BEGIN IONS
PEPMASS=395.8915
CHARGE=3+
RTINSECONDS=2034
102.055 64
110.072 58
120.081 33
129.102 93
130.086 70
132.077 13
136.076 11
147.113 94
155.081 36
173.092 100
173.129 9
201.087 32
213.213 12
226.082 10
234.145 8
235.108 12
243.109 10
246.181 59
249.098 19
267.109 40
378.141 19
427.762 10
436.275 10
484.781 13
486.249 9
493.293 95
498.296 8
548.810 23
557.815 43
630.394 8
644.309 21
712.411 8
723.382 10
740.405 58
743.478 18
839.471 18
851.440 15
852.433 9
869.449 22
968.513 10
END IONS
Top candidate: AENQVRLEVK
Conf.: 0.99
PTMs: none | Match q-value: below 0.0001 | From protein: Neurofascin (Nfasc, Q810U3) | Residues: 510-519 | Taxon: Mus musculus | Measured neutral mass: 1184.653 Da
Annotated peaks:
147.113	y_1
246.181	y_2
743.478	y_6
436.275	y_7²⁺
493.293	y_8²⁺
557.815	y_9²⁺
201.087	b_2
129.102	y_1-H2O
130.086	y_1-NH3
427.762	y_7-NH3²⁺
484.781	y_8-NH3²⁺
548.810	y_9-H2O²⁺
173.092	a_2
243.109	internal NQ
102.055	imm(E)

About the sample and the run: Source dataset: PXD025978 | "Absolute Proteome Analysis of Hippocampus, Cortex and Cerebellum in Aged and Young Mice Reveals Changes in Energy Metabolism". In terms of species, the sample is from Mus musculus. The sample: strain: C57BL/10J; extract: SDS lysate, MED FASP LysC and trypsin digest. Digestion: trypsin. MS/MS on Q Exactive HF, fragmentation by HCD.